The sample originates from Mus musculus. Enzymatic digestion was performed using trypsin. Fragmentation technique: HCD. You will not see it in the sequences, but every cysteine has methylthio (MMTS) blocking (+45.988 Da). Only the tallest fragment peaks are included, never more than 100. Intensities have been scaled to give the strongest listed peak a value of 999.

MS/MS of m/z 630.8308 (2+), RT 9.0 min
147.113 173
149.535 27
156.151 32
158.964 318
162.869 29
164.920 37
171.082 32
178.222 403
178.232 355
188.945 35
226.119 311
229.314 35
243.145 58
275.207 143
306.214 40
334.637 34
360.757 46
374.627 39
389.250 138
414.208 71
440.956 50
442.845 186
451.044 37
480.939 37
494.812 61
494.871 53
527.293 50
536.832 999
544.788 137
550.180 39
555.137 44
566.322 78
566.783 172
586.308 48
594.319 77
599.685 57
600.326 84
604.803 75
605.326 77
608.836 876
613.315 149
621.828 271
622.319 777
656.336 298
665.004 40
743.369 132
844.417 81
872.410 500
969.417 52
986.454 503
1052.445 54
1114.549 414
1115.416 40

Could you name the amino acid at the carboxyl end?
The residue is lysine (K).

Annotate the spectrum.
622.32,prec-NH3++
986.45,b8
872.41,b7
1114.55,b9
656.34,b5
621.83,prec-H2O++
147.11,y1
275.21,y2
389.25,y3
743.37,b6
844.42,a7
605.33,y5
414.21,b3
243.15,int(NK)
969.42,b8-NH3
527.29,b4

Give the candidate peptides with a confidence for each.
RQELESENKK
Estimated probability: 99%
Could also be: none close

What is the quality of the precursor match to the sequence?
theoretical_mz=630.8308; error=+0.1 ppm.

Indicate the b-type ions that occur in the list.
b3, b4, b5, b6, b7, b8 and b9.